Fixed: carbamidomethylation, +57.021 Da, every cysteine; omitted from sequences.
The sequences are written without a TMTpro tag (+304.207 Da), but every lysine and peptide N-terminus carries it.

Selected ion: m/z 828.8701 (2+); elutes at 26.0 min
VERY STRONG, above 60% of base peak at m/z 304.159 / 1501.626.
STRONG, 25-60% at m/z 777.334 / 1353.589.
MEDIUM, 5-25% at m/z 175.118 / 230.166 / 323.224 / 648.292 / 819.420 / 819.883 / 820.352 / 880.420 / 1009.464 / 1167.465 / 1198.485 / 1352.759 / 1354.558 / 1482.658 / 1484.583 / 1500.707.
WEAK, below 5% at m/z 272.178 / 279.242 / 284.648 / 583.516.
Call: GQGSMDEGTADER (0.90)
Formula: C58[13C]7H106N18[15N]2O28S; Calculated monoisotopic mass: 1655.7382 Da; Precursor mass error: -7.6 ppm; Explained intensity: 55%; Cleavages seen: 5 of 12; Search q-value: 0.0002
Marked peaks: 175.118 y1, 304.159 y2, 648.292 y6, 777.334 y7, 819.883 p-18^2, 820.352 p-17^2, 880.420 b6, 1009.464 b7, 1167.465 y11, 1353.589 b11, 1482.658 b12

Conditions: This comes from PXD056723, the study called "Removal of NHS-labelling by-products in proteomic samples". The study covers Homo sapiens and Bos taurus. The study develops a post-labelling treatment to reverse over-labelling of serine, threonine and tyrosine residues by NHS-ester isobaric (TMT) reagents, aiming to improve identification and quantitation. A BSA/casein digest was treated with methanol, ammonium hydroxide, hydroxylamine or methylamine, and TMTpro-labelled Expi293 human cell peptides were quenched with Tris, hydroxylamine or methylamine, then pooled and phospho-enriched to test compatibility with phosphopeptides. Sample details: strain: Expi293; material: cell line tryptic peptides; treatment: Tris quench. The proteins were cleaved with trypsin. The instrument was Orbitrap Ascend, and the fragmentation method was HCD.